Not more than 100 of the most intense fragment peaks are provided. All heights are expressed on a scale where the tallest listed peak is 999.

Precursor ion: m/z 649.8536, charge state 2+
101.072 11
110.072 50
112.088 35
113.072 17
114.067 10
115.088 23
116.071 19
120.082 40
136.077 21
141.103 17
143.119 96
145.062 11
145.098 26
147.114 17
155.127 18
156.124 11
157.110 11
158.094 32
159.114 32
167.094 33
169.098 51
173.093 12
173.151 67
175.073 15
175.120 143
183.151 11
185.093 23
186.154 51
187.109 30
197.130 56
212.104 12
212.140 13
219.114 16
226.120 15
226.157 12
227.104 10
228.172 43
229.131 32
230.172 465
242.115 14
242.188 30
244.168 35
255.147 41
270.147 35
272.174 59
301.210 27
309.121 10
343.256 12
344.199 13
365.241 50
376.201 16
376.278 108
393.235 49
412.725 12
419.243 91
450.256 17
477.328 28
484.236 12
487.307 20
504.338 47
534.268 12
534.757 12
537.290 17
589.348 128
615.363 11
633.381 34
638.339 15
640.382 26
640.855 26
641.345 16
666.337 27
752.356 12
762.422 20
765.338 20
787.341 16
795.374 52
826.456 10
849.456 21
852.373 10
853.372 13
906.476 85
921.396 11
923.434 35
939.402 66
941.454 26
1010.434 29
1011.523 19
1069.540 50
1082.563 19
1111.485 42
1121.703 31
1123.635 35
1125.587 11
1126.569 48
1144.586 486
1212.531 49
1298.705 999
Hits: {"[TMT6plex]-YGSEEQK[TMT6plex]": "90%"}
Modifications: a TMT 6/10/11-plex tag on the N-terminus and a TMT 6/10/11-plex tag on K7; Monoisotopic mass: 1297.6920 Da; Precursor mass error: +0.5 ppm; Bond coverage: 6 of 6; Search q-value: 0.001; Source protein: Acyl-CoA dehydrogenase (H16_A1067, Q0KCR3); Residues: 104-110; Species: Cupriavidus necator; Observed mass: 1297.693 Da; Stretches of unproven order: none
What each peak is:
m/z 101.072: imm(Q)
m/z 136.077: imm(Y)
m/z 230.172: whole tag
m/z 365.241: a1
m/z 376.278: y1
m/z 393.235: b1
m/z 450.256: b2
m/z 487.307: y2-NH3
m/z 504.338: y2
m/z 537.290: b3
m/z 615.363: y3-H2O
m/z 633.381: y3
m/z 638.339: a4
m/z 640.855: precursor-H2O(2+)
m/z 641.345: precursor-NH3(2+)
m/z 666.337: b4
m/z 762.422: y4
m/z 795.374: b5
m/z 849.456: y5
m/z 906.476: y6
m/z 923.434: b6
m/z 1298.705: precursor

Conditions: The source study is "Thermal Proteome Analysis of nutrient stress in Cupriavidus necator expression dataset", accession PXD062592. The sample material stems from Cupriavidus necator H16. Sample conditions: strain: H16; material: cells. The proteins underwent trypsin digestion. Data were collected on Q Exactive. Processing: isotope clusters collapsed and converted to charge 1; other peaks left as measured.